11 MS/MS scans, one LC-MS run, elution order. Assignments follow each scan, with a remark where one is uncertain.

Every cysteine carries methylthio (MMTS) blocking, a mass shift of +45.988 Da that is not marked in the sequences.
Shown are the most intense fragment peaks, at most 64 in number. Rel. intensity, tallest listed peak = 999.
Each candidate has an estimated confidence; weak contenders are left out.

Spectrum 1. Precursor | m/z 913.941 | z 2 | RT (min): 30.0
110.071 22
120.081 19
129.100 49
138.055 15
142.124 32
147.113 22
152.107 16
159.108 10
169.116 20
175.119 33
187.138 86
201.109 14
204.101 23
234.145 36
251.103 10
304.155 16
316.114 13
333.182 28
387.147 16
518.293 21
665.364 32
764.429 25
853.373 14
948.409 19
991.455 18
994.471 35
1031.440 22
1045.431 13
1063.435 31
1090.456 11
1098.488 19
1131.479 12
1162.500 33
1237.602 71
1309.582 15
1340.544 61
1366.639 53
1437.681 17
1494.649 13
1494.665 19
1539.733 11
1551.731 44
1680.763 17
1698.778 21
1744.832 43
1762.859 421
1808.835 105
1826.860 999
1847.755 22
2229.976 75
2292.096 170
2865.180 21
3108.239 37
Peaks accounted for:
* 147.113 = y1 +K
* 234.145 = y2 +S
* 518.293 = y5 +GQV
* 665.364 = y6 +F
* 764.429 = y7 +V
* 994.471 = y9 +DD
* 1237.602 = y12 +GSV
* 1366.639 = y13 +E
* 1437.681 = y14 +A
* 1551.731 = y15 +N
* 1698.778 = y16 +M(ox)
* 948.409 = b9
* 1063.435 = b10 +D
* 1162.500 = b11 +V
* 1309.582 = b12 +F
* 1494.649 = b14 +GQ
* 1680.763 = b16 +VS
* 1045.431 = b10-H2O
* 1826.860 = prec
* 120.081 = Imm-F
Call: KM(ox)NAEGSVDDVFGQVSK [90%]

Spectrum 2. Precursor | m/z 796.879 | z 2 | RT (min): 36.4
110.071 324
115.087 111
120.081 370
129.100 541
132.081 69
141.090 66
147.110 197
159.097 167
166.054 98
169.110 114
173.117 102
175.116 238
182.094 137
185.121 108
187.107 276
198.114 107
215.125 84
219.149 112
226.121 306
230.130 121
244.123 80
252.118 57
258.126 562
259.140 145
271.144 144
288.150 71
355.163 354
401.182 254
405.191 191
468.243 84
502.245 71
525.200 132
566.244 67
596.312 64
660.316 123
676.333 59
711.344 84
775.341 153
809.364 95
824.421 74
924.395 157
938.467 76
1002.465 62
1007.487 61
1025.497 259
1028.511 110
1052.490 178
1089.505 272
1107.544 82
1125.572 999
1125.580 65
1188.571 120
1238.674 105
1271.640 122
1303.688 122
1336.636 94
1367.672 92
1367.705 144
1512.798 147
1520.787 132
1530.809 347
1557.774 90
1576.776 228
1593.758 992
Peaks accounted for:
* 502.245 = y4
* 660.316 = y6 +GT
* 775.341 = y7 +D
* 1002.465 = y9 +NI
* 1089.505 = y10 +S
* 1188.571 = y11 +V
* 258.126 = b2 +AW
* 405.191 = b3 +F
* 711.344 = y7-CH4SO
* 938.467 = y9-CH4SO
* 1025.497 = y10-CH4SO
* 1271.640 = y12-CH4SO
* 230.130 = a2
* 110.071 = Imm-H
* 120.081 = Imm-F
Call: AWFVSNIDGTHM(ox)AK [99%]

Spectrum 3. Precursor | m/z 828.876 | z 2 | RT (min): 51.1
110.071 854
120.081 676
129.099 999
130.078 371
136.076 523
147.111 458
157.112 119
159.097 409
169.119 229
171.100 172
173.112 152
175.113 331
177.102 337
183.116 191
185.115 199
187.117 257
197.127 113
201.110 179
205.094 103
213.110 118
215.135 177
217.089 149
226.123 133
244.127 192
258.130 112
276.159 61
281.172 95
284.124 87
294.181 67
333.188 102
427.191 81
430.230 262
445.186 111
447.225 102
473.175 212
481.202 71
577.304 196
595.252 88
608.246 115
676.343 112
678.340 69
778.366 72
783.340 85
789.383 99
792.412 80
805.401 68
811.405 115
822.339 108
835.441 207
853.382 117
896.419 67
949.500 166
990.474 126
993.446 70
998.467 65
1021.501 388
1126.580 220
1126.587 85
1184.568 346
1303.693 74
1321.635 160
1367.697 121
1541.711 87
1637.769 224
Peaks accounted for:
* 147.111 = y1 +K
* 333.188 = y2 +W
* 447.225 = y3 +N
* 835.441 = y7
* 1021.501 = y8 +W
* 1184.568 = y9 +Y
* 1321.635 = y10 +H
* 1541.711 = y12 +GY
* 473.175 = b4
* 110.071 = Imm-H
* 136.076 = Imm-Y
Call: DGYHYWSITSNWK [99%]

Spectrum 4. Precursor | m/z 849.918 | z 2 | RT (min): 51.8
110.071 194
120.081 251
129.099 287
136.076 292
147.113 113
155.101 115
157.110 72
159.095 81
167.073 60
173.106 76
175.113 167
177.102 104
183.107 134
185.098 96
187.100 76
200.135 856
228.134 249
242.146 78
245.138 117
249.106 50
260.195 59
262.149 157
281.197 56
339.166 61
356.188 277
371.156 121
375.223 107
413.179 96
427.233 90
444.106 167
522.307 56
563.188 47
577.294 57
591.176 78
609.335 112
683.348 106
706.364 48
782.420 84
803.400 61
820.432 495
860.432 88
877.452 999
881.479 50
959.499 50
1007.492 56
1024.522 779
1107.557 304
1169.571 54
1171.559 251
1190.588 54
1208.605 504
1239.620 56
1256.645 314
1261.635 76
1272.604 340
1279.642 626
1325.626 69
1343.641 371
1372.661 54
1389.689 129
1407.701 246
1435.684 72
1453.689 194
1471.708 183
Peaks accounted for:
* 262.149 = y2 +SR
* 522.307 = y4 +FL
* 609.335 = y5 +S
* 820.432 = y7 +PN
* 877.452 = y8 +G
* 1024.522 = y9 +F
* 1171.559 = y10 +M(ox)
* 1272.604 = y11 +T
* 1343.641 = y12 +A
* 1471.708 = y13 +Q
* 228.134 = b2 +NI
* 356.188 = b3 +Q
* 427.233 = b4 +A
* 157.110 = y1-H2O
* 803.400 = y7-NH3
* 860.432 = y8-NH3
* 1007.492 = y9-NH3
* 1107.557 = y10-CH4SO
* 1208.605 = y11-CH4SO
* 1279.642 = y12-CH4SO
* 1325.626 = y12-H2O
* 1407.701 = y13-CH4SO
* 1453.689 = y13-H2O
* 339.166 = b3-NH3
* 120.081 = Imm-F
Call: NIQATM(ox)FGPNSFLSR [99%]

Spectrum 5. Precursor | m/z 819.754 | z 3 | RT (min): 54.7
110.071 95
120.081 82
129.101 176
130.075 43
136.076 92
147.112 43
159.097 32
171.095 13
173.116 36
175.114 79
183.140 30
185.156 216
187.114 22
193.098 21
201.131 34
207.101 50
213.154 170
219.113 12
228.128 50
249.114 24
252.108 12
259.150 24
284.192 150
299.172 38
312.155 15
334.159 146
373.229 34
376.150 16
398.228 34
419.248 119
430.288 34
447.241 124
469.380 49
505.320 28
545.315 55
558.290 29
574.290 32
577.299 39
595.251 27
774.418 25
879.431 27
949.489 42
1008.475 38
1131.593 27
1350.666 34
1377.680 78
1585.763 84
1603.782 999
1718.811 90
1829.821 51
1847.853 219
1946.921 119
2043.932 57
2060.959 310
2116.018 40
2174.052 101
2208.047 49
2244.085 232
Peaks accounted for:
* 430.288 = y3 +VRR
* 545.315 = y4 +D
* 1377.680 = y12
* 1603.782 = y14 +PE
* 1718.811 = y15 +D
* 1847.853 = y16 +E
* 1946.921 = y17 +V
* 2060.959 = y18 +N
* 2174.052 = y19 +I
* 1585.763 = y14-H2O
* 2043.932 = y18-NH3
* 219.113 = int. AF
* 299.172 = int. AIN
* 120.081 = Imm-F
Call: VIAINVEDPEANAFNSIDDVRR [90%]

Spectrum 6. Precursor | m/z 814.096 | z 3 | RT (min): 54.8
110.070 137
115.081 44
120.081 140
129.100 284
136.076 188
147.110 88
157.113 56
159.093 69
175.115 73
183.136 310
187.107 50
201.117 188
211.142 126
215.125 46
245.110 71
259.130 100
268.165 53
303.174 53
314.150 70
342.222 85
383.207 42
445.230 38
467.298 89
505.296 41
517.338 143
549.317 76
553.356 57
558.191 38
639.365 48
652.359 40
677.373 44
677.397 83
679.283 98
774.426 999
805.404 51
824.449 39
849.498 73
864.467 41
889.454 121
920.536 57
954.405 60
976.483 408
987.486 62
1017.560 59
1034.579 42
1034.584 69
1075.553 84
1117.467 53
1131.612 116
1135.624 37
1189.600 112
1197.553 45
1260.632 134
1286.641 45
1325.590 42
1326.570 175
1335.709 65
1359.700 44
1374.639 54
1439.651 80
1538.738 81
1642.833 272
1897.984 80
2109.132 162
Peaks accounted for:
* 303.174 = y3 +AGR
* 549.317 = y5 +FV
* 677.373 = y6 +Q
* 774.426 = y7 +P
* 889.454 = y8 +D
* 445.230 = y8^2
* 976.483 = y9 +S
* 1075.553 = y10 +V
* 1189.600 = y11 +N
* 1260.632 = y12 +A
* 1359.700 = y13 +V
* 1642.833 = y15 +PW
* 2109.132 = y20
* 314.150 = b3-H2O
* 187.107 = int. VS
* 211.142 = int. PI
* 268.165 = int. PIG
* 383.207 = int. PWV
* 467.298 = int. PIGAK
* 120.081 = Imm-F
* 159.093 = Imm-W
Call: VTMPIGAKPWVANVSDPQFVAGR [99%]

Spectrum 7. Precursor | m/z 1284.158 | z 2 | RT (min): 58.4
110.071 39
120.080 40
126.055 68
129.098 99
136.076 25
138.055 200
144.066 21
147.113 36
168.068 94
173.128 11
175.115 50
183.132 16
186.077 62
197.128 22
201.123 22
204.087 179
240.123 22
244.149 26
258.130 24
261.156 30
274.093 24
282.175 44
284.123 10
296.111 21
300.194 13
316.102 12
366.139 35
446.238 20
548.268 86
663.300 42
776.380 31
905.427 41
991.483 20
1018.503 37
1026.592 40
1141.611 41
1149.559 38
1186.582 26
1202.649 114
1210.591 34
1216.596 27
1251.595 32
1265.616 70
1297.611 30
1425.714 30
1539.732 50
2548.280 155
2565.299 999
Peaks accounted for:
* 147.113 = y1 +K
* 261.156 = y2 +N
* 548.268 = y5 +GTE
* 663.300 = y6 +D
* 776.380 = y7 +L
* 201.123 = b2 +LS
* 300.194 = b3 +V
* 1026.592 = b9
* 1141.611 = b10 +D
* 173.128 = a2
* 120.080 = Imm-F
Call: LSVVEQEKIDKFM(ox)LDLDGTENK [90%]

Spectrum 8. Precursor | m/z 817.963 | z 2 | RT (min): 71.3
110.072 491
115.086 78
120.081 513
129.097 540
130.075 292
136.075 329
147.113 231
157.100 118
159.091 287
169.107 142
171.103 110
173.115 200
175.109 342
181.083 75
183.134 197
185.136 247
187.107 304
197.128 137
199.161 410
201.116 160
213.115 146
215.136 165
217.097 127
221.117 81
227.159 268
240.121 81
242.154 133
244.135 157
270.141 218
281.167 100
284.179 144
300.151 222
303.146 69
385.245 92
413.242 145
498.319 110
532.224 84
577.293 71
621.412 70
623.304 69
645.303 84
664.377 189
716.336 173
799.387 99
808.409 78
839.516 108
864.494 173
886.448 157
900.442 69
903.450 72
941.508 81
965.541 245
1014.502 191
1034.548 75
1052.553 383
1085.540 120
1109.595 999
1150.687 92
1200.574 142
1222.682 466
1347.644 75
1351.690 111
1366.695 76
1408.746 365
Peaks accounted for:
* 664.377 = y6
* 864.494 = y8 +SI
* 965.541 = y9 +T
* 1109.595 = y11 +GS
* 1222.682 = y12 +L
* 1408.746 = y14 +GE
* 413.242 = b4
* 385.245 = a4
* 120.081 = Imm-F
Call: LLGELGSTSIATLGFR [90%]

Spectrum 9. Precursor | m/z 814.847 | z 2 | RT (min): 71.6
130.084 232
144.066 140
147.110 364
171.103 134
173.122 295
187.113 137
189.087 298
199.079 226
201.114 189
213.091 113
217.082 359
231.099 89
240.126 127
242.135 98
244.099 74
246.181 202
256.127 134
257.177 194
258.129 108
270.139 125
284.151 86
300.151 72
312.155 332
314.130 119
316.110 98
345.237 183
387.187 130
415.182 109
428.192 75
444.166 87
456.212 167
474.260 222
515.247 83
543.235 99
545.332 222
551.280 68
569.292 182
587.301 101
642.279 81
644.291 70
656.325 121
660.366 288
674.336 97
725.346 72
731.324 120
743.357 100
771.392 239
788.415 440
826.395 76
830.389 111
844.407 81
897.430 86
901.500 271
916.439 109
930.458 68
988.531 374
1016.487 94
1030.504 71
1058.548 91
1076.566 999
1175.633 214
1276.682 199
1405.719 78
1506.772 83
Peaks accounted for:
* 246.181 = y2 +VK
* 300.151 = b3 +ADI
* 415.182 = b4 +D
* 130.084 = y1-NH3
* 387.187 = a4
Call: ADIDRTQCDLCGVK [60%]

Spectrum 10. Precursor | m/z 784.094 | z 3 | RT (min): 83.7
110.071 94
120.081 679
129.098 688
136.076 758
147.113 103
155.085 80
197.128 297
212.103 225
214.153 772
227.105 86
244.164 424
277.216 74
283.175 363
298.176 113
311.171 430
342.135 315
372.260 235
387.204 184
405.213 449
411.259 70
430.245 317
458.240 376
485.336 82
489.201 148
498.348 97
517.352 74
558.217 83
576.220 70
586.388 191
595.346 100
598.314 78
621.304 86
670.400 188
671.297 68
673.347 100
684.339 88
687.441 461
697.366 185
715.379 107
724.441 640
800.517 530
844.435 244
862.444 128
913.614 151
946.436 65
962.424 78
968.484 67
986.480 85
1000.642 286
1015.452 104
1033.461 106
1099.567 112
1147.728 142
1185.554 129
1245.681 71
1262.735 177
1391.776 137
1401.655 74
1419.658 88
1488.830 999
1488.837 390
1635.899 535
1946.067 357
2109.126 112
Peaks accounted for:
* 147.113 = y1 +K
* 244.164 = y2 +P
* 372.260 = y3 +K
* 586.388 = y5 +TI
* 687.441 = y6 +T
* 800.517 = y7 +L
* 913.614 = y8 +I
* 1000.642 = y9 +S
* 1262.735 = y11 +DF
* 1391.776 = y12 +E
* 1488.830 = y13 +P
* 1635.899 = y14 +F
* 1946.067 = y18
* 2109.126 = y19 +Y
* 405.213 = b3 +QLY
* 715.379 = b7
* 862.444 = b8 +F
* 387.204 = b3-H2O
* 697.366 = b7-H2O
* 844.435 = b8-H2O
* 1185.554 = b11-H2O
* 1419.658 = b13-H2O
* 214.153 = a2
* 212.103 = int. PGG
* 311.171 = int. PGGV
* 458.240 = int. PGGVF
* 489.201 = int. FPED
* 120.081 = Imm-F
* 136.076 = Imm-Y
Call: QLYPGGVFPEDFSILTTIKPK [99%]

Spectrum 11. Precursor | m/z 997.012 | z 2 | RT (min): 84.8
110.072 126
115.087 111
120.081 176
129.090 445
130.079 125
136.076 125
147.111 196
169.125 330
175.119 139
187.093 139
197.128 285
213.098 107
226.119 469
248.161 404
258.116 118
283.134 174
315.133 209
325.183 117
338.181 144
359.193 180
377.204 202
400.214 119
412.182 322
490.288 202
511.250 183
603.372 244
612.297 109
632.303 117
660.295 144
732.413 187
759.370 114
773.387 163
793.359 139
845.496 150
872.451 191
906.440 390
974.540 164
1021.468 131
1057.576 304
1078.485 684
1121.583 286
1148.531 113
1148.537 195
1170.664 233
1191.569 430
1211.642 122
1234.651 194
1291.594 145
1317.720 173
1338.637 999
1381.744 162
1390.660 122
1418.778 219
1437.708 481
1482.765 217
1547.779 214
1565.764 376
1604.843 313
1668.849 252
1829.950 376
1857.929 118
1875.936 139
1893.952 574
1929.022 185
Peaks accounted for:
* 147.111 = y1 +K
* 248.161 = y2 +T
* 377.204 = y3 +E
* 490.288 = y4 +L
* 603.372 = y5 +L
* 732.413 = y6 +E
* 845.496 = y7 +L
* 974.540 = y8 +E
* 1121.583 = y9 +M(ox)
* 1234.651 = y10 +I
* 1381.744 = y11 +F
* 1482.765 = y12 +T
* 1668.849 = y14 +GE
* 1893.952 = y16 +PQ
* 197.128 = b2 +VP
* 325.183 = b3 +Q
* 511.250 = b5 +GE
* 612.297 = b6 +T
* 759.370 = b7 +F
* 872.451 = b8 +I
* 1148.531 = b10 +M(ox)E
* 1390.660 = b12 +LE
* 359.193 = y3-H2O
* 1057.576 = y9-CH4SO
* 1170.664 = y10-CH4SO
* 1418.778 = y12-CH4SO
* 1604.843 = y14-CH4SO
* 1829.950 = y16-CH4SO
* 1875.936 = y16-H2O
* 412.182 = int. PQGE
* 660.295 = int. PQGETF
* 120.081 = Imm-F
Call: VPQGETFIM(ox)ELELLETK [99%]

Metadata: Organism of origin: Acipenser baerii. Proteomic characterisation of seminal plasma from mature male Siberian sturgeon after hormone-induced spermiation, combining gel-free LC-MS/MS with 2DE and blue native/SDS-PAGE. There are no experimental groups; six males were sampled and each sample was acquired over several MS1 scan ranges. The sample: material: seminal plasma; treatment: LH-RH injection. The digesting enzyme was trypsin. The mass spectrometer was Orbitrap Exploris 480.